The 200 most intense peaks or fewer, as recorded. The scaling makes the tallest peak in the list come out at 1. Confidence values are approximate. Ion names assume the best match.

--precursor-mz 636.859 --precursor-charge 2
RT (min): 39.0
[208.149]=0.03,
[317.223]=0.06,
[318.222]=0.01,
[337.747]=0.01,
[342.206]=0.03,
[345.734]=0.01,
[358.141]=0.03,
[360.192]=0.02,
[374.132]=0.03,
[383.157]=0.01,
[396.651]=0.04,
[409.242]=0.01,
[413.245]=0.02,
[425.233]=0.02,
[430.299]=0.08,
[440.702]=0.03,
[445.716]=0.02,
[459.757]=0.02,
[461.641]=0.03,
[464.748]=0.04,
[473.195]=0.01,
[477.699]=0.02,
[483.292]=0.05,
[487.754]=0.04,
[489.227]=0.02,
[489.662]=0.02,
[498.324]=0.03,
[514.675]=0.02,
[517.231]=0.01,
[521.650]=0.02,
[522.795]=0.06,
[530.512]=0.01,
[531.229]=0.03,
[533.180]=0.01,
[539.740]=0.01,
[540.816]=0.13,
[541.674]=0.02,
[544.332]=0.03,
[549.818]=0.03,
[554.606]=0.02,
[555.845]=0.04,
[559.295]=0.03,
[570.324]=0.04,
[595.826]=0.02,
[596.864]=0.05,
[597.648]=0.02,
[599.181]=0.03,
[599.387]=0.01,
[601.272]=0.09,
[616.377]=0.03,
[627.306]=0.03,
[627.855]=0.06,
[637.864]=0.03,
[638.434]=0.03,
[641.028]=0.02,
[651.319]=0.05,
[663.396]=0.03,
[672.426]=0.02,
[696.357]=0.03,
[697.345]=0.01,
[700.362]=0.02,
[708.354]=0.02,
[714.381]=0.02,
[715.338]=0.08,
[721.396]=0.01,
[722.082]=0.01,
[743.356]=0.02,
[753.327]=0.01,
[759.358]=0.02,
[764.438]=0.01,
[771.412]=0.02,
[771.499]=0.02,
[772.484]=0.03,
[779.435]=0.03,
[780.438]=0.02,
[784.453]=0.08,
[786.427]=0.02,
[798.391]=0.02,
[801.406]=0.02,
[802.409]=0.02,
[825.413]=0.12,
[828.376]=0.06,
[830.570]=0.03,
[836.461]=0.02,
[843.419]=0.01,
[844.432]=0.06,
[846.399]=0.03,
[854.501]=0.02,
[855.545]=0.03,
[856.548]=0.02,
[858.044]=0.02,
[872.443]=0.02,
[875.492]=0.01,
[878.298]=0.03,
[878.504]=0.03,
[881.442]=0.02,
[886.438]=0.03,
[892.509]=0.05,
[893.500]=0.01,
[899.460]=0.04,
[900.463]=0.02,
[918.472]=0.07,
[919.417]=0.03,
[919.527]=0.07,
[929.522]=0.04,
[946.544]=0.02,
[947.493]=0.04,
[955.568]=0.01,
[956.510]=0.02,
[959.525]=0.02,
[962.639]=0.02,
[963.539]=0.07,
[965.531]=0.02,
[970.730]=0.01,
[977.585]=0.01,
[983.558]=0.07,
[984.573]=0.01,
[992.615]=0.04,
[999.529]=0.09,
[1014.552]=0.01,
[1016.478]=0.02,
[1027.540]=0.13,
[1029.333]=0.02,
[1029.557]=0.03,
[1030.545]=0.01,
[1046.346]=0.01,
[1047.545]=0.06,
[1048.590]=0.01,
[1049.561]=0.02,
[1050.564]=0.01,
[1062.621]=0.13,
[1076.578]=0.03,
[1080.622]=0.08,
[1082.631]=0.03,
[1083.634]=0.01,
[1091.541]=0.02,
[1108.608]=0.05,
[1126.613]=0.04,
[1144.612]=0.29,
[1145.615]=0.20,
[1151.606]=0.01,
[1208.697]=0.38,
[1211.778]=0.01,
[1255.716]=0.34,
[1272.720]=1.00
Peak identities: 317.223 = y3, 430.299 = y4, 627.855 = p-18(2+), 672.426 = y6, 697.345 = b6-17, 714.381 = b6, 771.499 = y7, 825.413 = b7-18, 843.419 = b7, 892.509 = b8-64, 956.510 = b8, 963.539 = b9-64, 1027.540 = b9, 1029.557 = y9-18, 1030.545 = y9-17, 1062.621 = b10-64, 1080.622 = y10-64, 1108.608 = b10-18, 1126.613 = b10, 1144.612 = y10, 1145.615 = y10 isotope, 1272.720 = p
Suggested sequence: KPEM[Oxidation]VIELAVK
Estimated confidence: 0.99
Not ruled out: none
Theoretical neutral mass: 1271.7159 Da
Backbone bonds with an ion: 8 of 10
Measured neutral mass: 1271.703 Da

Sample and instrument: The protein sample was treated with trypsin for digestion. Recorded on timsTOF Pro.